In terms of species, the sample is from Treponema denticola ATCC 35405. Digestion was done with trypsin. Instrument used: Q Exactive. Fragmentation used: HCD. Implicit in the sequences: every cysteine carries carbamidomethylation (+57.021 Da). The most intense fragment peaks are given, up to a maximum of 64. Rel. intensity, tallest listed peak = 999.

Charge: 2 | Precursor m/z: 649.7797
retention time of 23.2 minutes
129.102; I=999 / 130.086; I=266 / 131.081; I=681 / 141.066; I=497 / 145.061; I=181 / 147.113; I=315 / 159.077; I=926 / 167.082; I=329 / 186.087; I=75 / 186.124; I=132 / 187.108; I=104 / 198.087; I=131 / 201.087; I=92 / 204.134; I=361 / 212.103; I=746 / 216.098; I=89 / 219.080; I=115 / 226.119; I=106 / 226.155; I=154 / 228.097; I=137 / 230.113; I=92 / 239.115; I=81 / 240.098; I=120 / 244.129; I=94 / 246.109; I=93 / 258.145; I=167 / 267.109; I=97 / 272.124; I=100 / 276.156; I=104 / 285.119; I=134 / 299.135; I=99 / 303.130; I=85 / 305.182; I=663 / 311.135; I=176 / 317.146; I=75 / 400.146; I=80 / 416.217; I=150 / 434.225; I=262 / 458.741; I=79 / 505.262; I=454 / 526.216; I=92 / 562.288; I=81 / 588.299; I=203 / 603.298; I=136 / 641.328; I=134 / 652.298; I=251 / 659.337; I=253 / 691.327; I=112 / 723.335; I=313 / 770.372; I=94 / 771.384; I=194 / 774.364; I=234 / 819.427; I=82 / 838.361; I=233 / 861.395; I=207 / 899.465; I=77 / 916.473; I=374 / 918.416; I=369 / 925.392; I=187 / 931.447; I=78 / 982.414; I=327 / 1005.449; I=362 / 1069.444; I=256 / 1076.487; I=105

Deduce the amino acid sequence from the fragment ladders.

The neutral mass of the precursor (m/z 649.7797, 2+) is 1297.545 Da.

y-ion series, C-terminus onward, starting at 19.018 (water plus a proton):
y1 147.113: +128.095 = K
y2 204.134: +57.021 = G
y3 305.182: +101.048 = T
y4 434.225: +129.043 = E
y5 505.262: +71.037 = A
y6 652.298: +147.036 = M(+15.99)
y7 723.335: +71.037 = A
y8 838.361: +115.026 = D
y9 925.392: +87.031 = S
y10 982.414: +57.022 = G
y11 1069.444: +87.030 = S
The gap from the last y ion to the whole peptide (MH+) is 229.11, which corresponds to a gap that fits Q + T (order open)

Series: b; read from: N-terminus; start: a proton (1.007):
b2 159.077: +158.070 = a gap that fits A + S, or G + T (order open)
b3 230.113: +71.036 = A
b4 317.146: +87.033 = S

Partial sequence: (158.070 Da)ASGSDAM[Oxidation]AETGK.

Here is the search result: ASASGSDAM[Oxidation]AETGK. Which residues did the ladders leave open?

AS accounts for the 158.070 gap (calc. 158.069).
The whole peptide comes to 1297.546 Da, against 1297.545 measured.

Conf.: very high
Fragment assignments:
129.102,y(1)-H2O
130.086,y(1)-NH3
131.081,a(2)
141.066,b(2)-H2O
145.061,SG internal
147.113,y(1)
159.077,b(2)
186.124,y(2)-H2O
187.108,y(2)-NH3
198.087,ASG-H2O internal
201.087,AE internal
204.134,y(2)
212.103,b(3)-H2O
216.098,ASG internal
219.080,AM[Oxidation] internal
228.097,SAS-H2O internal
230.113,b(3)
246.109,SAS internal
299.135,b(4)-H2O
303.130,SASG internal
305.182,y(3)
317.146,b(4)
416.217,y(4)-H2O
434.225,y(4)
505.262,y(5)
526.216,y(11)-H2O++
588.299,y(6)-CH4SO
652.298,y(6)
659.337,y(7)-CH4SO
723.335,y(7)
774.364,y(8)-CH4SO
838.361,y(8)
861.395,y(9)-CH4SO
918.416,y(10)-CH4SO
925.392,y(9)
982.414,y(10)
1005.449,y(11)-CH4SO
1069.444,y(11)
1076.487,y(12)-CH4SO
Apparently also in the isolation window: KDVNATTSNVPKENTAEK (3+, m/z 649.33): b(2) 244.129, y(2) 276.156, y(6) 691.327, y(7) 819.427, y(8) 916.473, b(9) 931.447